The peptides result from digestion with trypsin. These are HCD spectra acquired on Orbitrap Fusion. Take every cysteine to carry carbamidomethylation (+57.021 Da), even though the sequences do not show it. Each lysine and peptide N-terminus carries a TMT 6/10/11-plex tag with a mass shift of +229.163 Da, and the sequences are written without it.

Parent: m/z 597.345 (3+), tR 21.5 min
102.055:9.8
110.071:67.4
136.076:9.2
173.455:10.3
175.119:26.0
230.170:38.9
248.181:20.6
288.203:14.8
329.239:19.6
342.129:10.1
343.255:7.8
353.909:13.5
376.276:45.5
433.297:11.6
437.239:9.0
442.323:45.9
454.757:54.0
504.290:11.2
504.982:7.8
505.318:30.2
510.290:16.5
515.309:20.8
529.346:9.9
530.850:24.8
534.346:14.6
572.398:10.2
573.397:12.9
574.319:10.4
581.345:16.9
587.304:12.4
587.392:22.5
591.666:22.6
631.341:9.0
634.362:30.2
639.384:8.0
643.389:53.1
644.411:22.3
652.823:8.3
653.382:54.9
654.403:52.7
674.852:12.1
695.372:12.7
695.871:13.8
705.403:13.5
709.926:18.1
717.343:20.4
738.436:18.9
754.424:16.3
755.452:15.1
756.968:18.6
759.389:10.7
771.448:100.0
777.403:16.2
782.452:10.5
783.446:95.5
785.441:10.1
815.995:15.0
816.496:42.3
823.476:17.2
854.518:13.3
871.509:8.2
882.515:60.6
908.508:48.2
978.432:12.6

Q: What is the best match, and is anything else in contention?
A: VIPDEVHQNQILR, firm

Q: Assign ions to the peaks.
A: 175.119 (y1 +R), 288.203 (y2 +L), 529.346 (y4 +QI), 643.389 (y5 +N), 771.448 (y6 +Q), 908.508 (y7 +H), 454.757 (y7++), 504.290 (y8++ +V), 674.852 (y11++ +PDE), 329.239 (b1 +V), 442.323 (b2 +I), 654.403 (b4 +PD), 783.446 (b5 +E), 882.515 (b6 +V), 510.290 (b7++ +H), 574.319 (b8++ +Q), 631.341 (b9++ +N), 695.372 (b10++ +Q), 754.424 (y6-NH3), 755.452 (a5), 854.518 (a6), 591.666 (parent-NH3+++), 342.129 (internal PDE), 102.055 (immonium E), 110.071 (immonium H), 230.170 (tag ion), 695.871 (b10++ 13C)

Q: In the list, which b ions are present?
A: b1, b2, b4, b5, b6, b7, b8, b9 and b10.